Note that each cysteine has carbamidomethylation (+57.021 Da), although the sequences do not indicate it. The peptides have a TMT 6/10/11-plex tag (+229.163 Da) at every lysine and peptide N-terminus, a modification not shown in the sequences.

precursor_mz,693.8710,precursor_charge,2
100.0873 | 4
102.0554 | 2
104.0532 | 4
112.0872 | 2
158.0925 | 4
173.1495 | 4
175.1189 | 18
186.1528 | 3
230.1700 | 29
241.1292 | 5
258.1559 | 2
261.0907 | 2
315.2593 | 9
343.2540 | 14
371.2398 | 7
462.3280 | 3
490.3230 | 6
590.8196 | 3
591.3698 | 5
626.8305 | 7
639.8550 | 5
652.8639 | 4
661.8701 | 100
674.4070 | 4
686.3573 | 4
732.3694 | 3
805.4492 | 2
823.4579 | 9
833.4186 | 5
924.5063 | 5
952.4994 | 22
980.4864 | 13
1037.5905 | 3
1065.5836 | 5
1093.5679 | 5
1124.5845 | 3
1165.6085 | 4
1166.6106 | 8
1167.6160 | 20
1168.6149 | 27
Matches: {"LFTTMELM(+15.99)R": 0.99}
PTMs: oxidation on M8 | Monoisotopic mass: 1385.7250 Da | Explained intensity: 72% | Backbone bonds with an ion: 7 of 8
Labelled peaks:
| m/z | ion |
|---|---|
| 102.0554 | E immonium |
| 104.0532 | M immonium |
| 112.0872 | R-17 immonium |
| 158.0925 | y1-17 |
| 175.1189 | y1 |
| 230.1700 | whole tag |
| 258.1559 | y2-64 |
| 315.2593 | a1 |
| 343.2540 | b1 |
| 371.2398 | y3-64 |
| 462.3280 | a2 |
| 490.3230 | b2 |
| 591.3698 | b3 |
| 661.8701 | precursor-64^2 |
| 674.4070 | b4-18 |
| 732.3694 | y6-64 |
| 805.4492 | b5-18 |
| 823.4579 | b5 |
| 833.4186 | y7-64 |
| 924.5063 | a6 |
| 952.4994 | b6 |
| 980.4864 | y8-64 |
| 1037.5905 | a7 |
| 1065.5836 | b7 |

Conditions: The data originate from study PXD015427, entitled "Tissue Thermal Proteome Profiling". organism=Rattus norvegicus. Proteolytic enzyme: trypsin. The peptide ions were fragmented by HCD; the mass spectrometer was Q Exactive.